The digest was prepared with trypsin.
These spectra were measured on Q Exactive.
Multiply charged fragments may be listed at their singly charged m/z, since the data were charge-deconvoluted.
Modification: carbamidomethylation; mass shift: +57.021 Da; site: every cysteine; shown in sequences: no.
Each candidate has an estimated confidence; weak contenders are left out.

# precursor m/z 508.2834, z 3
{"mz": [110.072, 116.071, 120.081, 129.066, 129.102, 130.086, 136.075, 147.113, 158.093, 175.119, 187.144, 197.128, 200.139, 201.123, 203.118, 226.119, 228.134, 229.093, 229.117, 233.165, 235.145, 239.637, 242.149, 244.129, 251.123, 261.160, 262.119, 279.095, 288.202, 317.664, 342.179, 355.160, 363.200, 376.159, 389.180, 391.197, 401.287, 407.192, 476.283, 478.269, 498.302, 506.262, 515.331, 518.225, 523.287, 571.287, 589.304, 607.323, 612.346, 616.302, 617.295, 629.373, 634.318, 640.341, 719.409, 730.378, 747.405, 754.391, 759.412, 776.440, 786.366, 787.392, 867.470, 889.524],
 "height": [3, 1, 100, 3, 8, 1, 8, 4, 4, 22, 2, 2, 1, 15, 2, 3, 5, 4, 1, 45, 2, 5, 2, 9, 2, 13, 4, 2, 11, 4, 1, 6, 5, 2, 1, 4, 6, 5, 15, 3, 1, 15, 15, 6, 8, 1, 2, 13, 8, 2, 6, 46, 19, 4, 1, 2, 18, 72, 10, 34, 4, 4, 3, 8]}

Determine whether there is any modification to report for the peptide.
No, none.

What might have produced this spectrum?
KDYVQIFNNILR
Confidence: almost certain

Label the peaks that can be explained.
175.12 y1 +R, 288.20 y2 +L, 401.29 y3 +I, 515.33 y4 +N, 629.37 y5 +N, 776.44 y6 +F, 889.52 y7 +I, 244.13 b2 +KD, 407.19 b3 +Y, 506.26 b4 +V, 634.32 b5 +Q, 317.66 b5^2, 747.41 b6 +I, 158.09 y1-17, 498.30 y4-17, 612.35 y5-17, 759.41 y6-17, 226.12 b2-18, 389.18 b3-18, 617.30 b5-17, 730.38 b6-17, 478.27 a4, 719.41 a6, 200.14 int. VQ-28, 228.13 int. VQ, 229.09 int. NN, 233.17 int. IF-28, 242.15 int. QI, 261.16 int. IF, 262.12 int. FN, 279.10 int. DY, 342.18 int. NNI, 376.16 int. FNN, 391.20 int. YVQ, 120.08 Imm-F, 136.08 Imm-Y

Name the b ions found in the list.
b2, b3, b4, b5 and b6.

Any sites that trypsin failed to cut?
Cleavage did not occur after K1; the total is 1.

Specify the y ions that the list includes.
y1, y2, y3, y4, y5, y6 and y7.

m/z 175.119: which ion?
That's y1 at m/z 175.119, in other words the last residue (R), charge 1+.